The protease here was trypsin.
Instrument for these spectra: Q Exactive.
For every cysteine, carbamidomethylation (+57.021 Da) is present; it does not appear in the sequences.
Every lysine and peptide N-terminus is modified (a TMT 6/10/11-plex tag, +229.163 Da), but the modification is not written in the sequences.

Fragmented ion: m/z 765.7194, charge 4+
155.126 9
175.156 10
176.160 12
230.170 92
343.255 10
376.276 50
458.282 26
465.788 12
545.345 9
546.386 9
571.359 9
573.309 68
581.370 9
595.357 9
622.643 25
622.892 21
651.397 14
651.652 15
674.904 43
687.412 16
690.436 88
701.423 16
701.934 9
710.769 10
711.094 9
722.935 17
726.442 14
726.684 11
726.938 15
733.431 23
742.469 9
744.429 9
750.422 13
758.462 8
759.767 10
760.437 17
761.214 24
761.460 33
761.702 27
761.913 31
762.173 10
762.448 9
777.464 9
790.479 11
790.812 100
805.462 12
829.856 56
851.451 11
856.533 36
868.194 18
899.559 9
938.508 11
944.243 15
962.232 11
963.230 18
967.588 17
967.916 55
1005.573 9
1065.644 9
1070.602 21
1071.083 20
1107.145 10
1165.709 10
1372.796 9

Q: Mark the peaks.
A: tag ion 230.170; b1 343.255; y1 376.276; b2 458.282; b4²⁺ 465.788; y3 546.386; b9³⁺ 571.359; b3 573.309; y14⁴⁺ 622.643; y14⁴⁺+i 622.892; y15⁴⁺ 651.397; y15⁴⁺+i 651.652; y8²⁺ 674.904; y5 690.436; y13³⁺ 710.769; parent-H2O⁴⁺ 761.214; parent-NH3⁴⁺ 761.460; b12³⁺ 790.812; y6 805.462; y14³⁺ 829.856; b9²⁺ 856.533; y15³⁺ 868.194; y11²⁺ 967.588; y13²⁺ 1065.644

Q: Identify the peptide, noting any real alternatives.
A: IDDKPVKIDKWDGSAVK [99%]